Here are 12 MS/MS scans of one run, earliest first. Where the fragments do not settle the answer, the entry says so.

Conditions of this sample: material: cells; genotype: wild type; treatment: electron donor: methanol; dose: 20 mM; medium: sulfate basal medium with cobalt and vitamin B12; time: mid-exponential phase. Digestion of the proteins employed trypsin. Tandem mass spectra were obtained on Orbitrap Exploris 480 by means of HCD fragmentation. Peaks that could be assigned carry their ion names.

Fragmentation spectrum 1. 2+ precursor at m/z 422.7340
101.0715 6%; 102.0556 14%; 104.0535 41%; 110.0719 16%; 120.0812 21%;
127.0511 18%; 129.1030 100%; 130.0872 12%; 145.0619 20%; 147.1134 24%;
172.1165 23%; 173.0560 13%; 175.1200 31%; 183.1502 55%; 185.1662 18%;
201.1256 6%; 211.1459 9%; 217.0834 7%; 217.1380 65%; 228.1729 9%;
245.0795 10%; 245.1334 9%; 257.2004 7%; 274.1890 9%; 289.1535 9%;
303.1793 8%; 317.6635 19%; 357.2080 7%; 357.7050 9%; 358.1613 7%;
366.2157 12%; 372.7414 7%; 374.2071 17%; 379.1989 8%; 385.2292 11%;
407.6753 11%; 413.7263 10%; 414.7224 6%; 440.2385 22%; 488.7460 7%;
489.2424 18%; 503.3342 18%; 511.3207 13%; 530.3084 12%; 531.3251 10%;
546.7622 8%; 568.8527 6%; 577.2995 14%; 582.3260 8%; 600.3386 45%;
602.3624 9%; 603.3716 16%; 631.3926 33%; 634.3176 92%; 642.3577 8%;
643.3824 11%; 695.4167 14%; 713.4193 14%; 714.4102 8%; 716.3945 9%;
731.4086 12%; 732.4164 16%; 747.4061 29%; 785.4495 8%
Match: no reliable match

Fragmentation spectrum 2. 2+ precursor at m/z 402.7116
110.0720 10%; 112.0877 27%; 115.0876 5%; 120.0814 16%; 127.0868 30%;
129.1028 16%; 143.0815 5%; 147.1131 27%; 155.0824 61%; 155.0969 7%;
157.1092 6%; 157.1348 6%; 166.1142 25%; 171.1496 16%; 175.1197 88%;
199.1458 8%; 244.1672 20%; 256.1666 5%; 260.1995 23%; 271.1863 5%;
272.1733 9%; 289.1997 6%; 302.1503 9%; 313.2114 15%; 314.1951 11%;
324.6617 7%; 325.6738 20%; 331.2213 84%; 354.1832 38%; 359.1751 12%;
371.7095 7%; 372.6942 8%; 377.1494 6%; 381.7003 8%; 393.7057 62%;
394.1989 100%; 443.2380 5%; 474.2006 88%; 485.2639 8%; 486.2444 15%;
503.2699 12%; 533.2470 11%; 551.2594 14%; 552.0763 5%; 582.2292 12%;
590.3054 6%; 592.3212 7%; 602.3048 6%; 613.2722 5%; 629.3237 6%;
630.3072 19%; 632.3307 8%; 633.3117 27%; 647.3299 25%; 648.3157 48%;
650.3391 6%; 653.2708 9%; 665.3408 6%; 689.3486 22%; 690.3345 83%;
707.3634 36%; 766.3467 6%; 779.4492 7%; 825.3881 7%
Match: unassigned

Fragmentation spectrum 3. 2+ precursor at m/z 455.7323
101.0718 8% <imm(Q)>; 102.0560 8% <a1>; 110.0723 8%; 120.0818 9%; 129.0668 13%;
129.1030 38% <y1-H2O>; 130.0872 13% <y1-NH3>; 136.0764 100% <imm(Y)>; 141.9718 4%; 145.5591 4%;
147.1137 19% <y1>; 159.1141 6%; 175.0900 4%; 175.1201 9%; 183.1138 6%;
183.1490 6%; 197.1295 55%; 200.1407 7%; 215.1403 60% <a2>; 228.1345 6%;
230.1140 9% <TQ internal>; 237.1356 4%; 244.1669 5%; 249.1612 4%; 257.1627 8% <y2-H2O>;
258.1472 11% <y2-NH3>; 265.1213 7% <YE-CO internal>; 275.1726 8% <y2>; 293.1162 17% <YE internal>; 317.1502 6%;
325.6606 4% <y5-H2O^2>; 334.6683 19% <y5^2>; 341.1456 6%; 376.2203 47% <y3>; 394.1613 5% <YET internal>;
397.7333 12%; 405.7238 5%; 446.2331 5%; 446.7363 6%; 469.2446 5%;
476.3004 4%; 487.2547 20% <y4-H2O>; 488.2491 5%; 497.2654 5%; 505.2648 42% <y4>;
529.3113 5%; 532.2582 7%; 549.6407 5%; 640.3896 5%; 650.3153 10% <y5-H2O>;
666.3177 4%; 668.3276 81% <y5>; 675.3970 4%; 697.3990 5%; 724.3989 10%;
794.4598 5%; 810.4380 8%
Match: EIYETQK
Match confidence: fairly high, 90%

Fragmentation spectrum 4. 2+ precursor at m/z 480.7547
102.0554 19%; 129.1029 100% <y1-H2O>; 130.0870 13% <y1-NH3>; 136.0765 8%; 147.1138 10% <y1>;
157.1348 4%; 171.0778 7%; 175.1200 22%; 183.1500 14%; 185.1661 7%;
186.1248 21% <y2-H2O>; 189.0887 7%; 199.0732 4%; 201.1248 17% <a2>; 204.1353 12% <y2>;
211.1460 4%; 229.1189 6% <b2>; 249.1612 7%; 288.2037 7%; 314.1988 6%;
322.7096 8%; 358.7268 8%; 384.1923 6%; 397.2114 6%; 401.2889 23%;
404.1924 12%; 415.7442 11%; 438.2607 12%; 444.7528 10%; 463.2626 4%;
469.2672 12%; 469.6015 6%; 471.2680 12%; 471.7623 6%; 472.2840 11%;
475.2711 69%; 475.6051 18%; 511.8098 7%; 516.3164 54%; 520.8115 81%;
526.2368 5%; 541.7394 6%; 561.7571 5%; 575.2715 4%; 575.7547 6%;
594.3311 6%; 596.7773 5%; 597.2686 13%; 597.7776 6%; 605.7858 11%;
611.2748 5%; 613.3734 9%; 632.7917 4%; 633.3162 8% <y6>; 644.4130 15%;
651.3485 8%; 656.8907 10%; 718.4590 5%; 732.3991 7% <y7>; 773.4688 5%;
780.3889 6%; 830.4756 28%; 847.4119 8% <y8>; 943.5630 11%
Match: IDVDVNTGK
Match confidence: medium, 80%
Apparently also in the isolation window: ESGKPLGEKDLLR (3+, m/z 481.28): y1 (175.1200), y2 (288.2037), y3 (401.2889), y4 (516.3164), y5 (644.4130), y7 (830.4756), y8 (943.5630)

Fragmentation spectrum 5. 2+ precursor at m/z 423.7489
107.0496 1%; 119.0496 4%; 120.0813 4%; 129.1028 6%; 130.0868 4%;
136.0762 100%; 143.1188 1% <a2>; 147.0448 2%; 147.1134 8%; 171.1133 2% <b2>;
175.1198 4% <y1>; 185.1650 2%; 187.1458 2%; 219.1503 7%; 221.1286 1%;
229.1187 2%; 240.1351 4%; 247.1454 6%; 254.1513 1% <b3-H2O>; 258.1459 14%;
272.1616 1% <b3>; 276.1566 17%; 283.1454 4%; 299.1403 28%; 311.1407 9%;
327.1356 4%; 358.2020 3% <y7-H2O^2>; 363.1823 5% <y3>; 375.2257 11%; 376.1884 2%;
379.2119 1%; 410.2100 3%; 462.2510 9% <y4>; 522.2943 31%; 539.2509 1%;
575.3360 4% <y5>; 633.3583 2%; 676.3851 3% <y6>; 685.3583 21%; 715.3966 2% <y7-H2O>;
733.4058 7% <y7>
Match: LGTLVMGR
Match confidence: fairly high, 90%

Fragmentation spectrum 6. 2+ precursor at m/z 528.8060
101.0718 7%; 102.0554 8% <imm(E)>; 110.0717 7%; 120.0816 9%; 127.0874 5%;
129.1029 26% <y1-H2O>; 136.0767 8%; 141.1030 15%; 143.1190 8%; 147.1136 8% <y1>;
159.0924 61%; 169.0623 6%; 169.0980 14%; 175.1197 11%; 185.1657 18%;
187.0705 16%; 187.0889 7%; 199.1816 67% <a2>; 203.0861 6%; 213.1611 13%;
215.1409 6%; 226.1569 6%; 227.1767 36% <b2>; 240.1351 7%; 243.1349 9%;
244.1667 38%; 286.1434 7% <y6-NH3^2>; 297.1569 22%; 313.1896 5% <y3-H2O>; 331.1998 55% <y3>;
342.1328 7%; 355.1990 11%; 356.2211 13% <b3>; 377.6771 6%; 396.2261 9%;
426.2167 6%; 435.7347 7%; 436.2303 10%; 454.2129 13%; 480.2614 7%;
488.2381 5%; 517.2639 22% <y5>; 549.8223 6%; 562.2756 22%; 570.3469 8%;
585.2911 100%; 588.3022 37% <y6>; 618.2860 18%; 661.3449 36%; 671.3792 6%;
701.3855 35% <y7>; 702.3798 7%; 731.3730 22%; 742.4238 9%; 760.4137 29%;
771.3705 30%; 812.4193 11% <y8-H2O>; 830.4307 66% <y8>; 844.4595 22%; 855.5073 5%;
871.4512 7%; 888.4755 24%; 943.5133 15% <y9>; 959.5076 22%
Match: LLELAGEPSK
Match confidence: high, 98%

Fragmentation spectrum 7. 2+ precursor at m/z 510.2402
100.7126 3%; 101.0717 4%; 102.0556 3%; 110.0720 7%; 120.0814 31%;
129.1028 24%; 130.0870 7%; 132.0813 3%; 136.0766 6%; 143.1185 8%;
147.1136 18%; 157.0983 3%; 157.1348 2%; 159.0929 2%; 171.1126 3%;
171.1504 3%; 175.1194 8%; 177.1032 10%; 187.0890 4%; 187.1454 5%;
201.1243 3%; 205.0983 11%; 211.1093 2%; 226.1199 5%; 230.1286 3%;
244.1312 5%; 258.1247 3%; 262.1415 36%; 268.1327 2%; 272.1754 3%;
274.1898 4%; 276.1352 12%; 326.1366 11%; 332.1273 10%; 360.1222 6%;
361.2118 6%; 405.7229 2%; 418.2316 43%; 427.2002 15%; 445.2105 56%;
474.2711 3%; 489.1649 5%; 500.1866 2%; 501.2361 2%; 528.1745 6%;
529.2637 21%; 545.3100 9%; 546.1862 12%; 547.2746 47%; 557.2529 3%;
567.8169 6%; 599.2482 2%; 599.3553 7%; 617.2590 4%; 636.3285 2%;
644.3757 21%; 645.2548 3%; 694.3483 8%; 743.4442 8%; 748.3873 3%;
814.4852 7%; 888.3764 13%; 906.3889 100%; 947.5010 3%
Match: no reliable match
Several fragments fit a peptide of similar m/z: GFAVVAAEVR (2+, m/z 509.79): y1 (175.1194), b2 (205.0983), y2 (274.1898), b3 (276.1352), b5 (474.2711), b6 (545.3100), y6 (644.3757), y7 (743.4442)

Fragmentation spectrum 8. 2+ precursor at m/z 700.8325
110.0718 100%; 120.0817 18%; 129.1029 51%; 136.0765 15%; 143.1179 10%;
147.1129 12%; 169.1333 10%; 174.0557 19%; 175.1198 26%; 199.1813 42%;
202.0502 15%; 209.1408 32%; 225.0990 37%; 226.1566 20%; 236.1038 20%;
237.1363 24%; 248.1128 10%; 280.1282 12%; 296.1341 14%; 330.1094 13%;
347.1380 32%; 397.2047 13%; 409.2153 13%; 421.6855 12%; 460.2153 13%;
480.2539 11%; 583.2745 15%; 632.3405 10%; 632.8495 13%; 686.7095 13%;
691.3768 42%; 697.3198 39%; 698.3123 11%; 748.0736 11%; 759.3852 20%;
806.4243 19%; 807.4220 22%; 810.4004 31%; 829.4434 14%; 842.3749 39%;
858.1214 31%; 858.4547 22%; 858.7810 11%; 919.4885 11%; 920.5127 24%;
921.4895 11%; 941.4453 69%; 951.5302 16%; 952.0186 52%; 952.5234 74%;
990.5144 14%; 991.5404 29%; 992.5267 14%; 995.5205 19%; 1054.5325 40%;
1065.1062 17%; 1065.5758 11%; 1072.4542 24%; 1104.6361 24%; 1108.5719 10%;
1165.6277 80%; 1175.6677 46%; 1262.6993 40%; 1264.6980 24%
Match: unidentified

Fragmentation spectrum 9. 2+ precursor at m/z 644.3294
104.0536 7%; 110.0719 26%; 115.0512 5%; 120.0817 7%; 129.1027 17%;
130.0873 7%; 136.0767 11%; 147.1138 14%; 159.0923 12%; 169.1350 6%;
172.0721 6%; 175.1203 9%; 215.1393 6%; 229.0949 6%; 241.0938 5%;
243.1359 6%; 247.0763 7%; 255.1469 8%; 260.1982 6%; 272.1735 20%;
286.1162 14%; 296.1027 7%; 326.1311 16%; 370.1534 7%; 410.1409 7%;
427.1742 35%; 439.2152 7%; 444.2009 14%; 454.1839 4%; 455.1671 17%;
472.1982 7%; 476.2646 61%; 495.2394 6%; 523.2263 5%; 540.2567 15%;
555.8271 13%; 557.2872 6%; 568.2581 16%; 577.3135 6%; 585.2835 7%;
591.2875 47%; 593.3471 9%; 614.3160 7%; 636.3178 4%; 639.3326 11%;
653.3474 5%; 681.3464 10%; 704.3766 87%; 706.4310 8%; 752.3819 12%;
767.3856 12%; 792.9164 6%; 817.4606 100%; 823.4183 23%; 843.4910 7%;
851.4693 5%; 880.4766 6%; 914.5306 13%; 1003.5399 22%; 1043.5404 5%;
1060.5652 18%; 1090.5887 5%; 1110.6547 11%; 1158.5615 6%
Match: no reliable match
Several fragments fit a peptide of similar m/z: GGNGWLLDGFPR (2+, m/z 644.83): b2 (115.0512), y1 (175.1203), b3 (229.0949), y2 (272.1735), b4 (286.1162), y4 (476.2646), y5 (591.2875), y6 (704.3766), y7 (817.4606), y8 (1003.5399)

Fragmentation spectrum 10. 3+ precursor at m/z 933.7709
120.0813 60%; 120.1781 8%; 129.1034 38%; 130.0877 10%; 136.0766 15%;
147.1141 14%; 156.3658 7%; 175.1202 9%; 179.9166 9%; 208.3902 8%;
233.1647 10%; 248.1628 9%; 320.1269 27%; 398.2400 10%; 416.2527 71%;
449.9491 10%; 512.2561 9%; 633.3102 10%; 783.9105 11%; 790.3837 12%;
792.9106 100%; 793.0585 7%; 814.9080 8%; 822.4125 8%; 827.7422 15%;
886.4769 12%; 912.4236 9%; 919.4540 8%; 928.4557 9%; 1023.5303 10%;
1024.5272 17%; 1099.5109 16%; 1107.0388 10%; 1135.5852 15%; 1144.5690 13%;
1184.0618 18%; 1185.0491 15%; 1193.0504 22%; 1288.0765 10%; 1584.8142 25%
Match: no reliable match

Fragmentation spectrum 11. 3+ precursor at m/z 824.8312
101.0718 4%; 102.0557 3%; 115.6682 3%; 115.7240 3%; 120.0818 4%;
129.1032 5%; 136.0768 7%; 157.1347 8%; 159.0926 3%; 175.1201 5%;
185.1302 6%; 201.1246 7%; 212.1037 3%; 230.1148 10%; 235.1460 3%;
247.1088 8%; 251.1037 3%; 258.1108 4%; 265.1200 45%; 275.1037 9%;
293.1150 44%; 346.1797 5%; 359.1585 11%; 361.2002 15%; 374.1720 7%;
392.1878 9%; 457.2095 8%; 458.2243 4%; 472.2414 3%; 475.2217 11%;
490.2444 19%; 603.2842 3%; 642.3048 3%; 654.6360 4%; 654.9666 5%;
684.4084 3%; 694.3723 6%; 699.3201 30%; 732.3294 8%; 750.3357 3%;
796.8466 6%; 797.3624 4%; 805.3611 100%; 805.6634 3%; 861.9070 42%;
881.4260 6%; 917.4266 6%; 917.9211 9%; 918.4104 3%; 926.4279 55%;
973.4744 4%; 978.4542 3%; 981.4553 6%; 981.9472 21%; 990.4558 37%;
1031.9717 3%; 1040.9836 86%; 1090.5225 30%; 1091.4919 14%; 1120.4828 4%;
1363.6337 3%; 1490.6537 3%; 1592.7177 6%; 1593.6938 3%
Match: no reliable match

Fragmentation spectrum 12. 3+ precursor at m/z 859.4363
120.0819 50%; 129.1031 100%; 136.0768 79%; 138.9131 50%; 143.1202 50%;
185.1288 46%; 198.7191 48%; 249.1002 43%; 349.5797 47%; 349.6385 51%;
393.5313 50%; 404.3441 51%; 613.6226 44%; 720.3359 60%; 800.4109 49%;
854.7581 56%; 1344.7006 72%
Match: unknown